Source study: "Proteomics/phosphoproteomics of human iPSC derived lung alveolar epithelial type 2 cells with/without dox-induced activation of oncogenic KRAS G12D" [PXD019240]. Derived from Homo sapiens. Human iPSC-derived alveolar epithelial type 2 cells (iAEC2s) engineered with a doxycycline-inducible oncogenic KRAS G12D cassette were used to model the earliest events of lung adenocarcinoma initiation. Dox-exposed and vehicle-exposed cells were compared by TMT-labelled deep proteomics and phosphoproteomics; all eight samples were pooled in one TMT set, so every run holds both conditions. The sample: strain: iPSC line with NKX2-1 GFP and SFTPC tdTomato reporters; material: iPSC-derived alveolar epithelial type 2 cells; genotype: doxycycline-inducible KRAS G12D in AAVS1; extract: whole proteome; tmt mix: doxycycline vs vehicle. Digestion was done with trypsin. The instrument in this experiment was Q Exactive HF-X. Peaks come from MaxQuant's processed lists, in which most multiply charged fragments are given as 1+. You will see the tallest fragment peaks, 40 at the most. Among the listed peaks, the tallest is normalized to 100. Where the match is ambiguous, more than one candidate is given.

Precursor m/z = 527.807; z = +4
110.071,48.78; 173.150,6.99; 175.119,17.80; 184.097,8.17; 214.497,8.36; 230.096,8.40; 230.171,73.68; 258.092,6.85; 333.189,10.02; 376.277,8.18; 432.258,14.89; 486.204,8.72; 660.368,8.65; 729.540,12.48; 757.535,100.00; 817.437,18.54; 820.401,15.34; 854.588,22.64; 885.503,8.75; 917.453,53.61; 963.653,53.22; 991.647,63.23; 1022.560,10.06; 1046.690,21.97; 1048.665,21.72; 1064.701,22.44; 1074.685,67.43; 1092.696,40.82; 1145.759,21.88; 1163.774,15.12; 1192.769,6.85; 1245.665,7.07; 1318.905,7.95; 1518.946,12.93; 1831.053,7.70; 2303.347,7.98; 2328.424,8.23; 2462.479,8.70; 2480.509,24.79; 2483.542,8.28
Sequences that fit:
- [+229.1629]-IGK[+229.1629]PHTVPC[+57.0215]K[+100.0160]VTGR [90%]
Calculated mass: 2107.1978 Da; Share of listed intensity explained: 72%; Bonds covered: 10 of 13; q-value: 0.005; From protein: Small ribosomal subunit protein uS5 (RPS2, P15880); Residues: 174-187; Measured neutral mass: 2107.199 Da; Residues the ladder does not order: I1-K3, T12-G13
Identified fragments:
ion	m/z
H immonium	110.071
y1	175.119
internal PC[+57.0215]-CO	230.096
whole tag	230.171
internal PC[+57.0215]	258.092
y3	333.189
y4	432.258
internal PC[+57.0215]K[+100.0160]	486.204
y5	660.368
a3	729.540
b3	757.535
y6	820.401
b4	854.588
y7	917.453
a5	963.653
b5	991.647
a6	1064.701
b6-H2O	1074.685
b6	1092.696